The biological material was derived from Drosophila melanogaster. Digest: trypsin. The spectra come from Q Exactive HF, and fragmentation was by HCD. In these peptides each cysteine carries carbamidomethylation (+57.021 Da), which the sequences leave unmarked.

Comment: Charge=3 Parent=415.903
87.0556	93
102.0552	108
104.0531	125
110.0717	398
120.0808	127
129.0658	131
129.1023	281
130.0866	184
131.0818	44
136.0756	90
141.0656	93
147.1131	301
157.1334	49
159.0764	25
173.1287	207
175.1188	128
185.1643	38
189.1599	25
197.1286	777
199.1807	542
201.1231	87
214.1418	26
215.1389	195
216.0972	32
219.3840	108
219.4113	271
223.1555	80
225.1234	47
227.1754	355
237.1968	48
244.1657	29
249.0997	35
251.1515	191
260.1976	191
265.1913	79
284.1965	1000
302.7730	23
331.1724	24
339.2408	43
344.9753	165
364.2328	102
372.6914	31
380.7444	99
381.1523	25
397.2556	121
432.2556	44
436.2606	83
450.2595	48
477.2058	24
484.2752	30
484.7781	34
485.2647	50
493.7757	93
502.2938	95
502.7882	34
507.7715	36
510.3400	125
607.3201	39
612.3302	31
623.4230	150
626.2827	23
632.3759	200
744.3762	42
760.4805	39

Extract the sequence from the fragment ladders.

From precursor m/z 415.903 and charge 3+, the neutral mass comes to 1244.687 Da.

Starting from water plus a proton (19.018), the y series reads from the C-terminus:
y1 147.1131: +128.0953 = K
y2 260.1976: +113.0845 = L/I
y3 397.2556: +137.0580 = H
y4 510.3400: +113.0844 = L/I
y5 623.4230: +113.0830 = L/I
y6 760.4805: +137.0575 = H
MH+ minus the last y ion: 485.21 = a gap, not read here

These singly charged ions give only part of the sequence: [485.21]HLLHLK. Any L could be I.

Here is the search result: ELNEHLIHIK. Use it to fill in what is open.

ELNE weighs 485.212, for the gap of 485.21.
Its calculated mass is 1244.688 Da, and the precursor gives 1244.687.

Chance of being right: 99%
What each peak is:
- 147.11: y1 +K
- 260.20: y2 +I
- 397.26: y3 +H
- 510.34: y4 +I
- 623.42: y5 +L
- 760.48: y6 +H
- 380.74: y6++
- 502.29: y8++ +NE
- 129.10: y1-H2O
- 130.09: y1-NH3
- 436.26: y7-H2O++
- 493.78: y8-NH3++
- 225.12: b2-H2O
- 102.06: a1
- 215.14: a2
- 364.23: internal-HLI
- 381.15: internal-NEH
- 87.06: N immonium
- 110.07: H immonium